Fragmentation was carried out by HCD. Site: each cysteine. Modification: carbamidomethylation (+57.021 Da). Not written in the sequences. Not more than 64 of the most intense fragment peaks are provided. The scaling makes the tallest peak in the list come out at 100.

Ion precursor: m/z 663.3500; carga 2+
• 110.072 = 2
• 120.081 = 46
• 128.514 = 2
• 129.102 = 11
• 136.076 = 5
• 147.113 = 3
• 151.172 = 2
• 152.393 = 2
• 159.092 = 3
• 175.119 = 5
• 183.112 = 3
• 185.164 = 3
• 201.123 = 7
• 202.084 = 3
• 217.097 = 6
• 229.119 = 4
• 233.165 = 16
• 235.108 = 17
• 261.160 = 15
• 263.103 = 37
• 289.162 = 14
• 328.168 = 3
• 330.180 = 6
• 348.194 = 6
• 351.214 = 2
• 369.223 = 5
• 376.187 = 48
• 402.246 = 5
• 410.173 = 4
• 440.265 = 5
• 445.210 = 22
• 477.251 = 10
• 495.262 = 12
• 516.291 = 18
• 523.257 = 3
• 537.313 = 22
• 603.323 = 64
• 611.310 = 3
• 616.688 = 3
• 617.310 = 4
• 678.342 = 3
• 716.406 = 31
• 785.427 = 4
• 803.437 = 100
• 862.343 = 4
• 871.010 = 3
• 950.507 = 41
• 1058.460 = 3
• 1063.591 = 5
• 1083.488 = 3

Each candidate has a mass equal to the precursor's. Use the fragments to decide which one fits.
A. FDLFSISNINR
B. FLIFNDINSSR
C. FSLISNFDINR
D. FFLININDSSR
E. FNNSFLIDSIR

Answer: A

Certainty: 0.90
Fragment assignments: 120.081 immonium F, 175.119 y1, 183.112 internal-SI-H2O, 201.123 internal-SI, 202.084 internal-SN, 229.119 internal-DL, 233.165 internal-LF-CO, 235.108 a2, 261.160 internal-LF, 263.103 b2, 289.162 y2, 348.194 a3, 376.187 b3, 402.246 y3, 495.262 a4, 516.291 y4, 523.257 b4, 603.323 y5, 716.406 y6, 785.427 y7-H2O, 803.437 y7, 950.507 y8, 1063.591 y9